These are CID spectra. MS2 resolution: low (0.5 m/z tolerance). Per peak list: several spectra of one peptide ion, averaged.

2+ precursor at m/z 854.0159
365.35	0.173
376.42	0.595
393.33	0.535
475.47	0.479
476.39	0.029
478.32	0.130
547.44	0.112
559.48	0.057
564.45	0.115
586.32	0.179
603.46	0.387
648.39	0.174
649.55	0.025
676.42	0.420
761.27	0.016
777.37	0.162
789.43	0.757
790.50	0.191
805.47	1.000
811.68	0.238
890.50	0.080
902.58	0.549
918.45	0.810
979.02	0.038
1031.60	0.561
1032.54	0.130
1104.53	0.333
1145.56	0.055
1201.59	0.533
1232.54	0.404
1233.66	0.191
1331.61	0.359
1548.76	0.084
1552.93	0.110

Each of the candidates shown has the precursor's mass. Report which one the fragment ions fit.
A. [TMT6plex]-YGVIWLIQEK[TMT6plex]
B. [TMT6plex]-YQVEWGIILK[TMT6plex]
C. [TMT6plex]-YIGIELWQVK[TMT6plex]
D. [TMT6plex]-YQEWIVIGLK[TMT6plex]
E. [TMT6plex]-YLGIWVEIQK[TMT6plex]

C
Counting the matched b and y ions gives 3 for A, 3 for B, 14 for C, 3 for D and 6 for E.

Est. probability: 0.99
Identified fragments: 376.42 y1, 475.47 y2, 603.46 y3, 789.43 y4, 902.58 y5, 1031.60 y6, 1201.59 y8, 393.33 b1, 676.42 b4, 805.47 b5, 918.45 b6, 1104.53 b7, 1232.54 b8, 1331.61 b9, 586.32 y3-NH3, 365.35 a1, 478.32 a2, 648.39 a4, 777.37 a5, 890.50 a6, 476.39 y2 iso1, 790.50 y4 iso1, 1032.54 y6 iso1, 1233.66 b8 iso1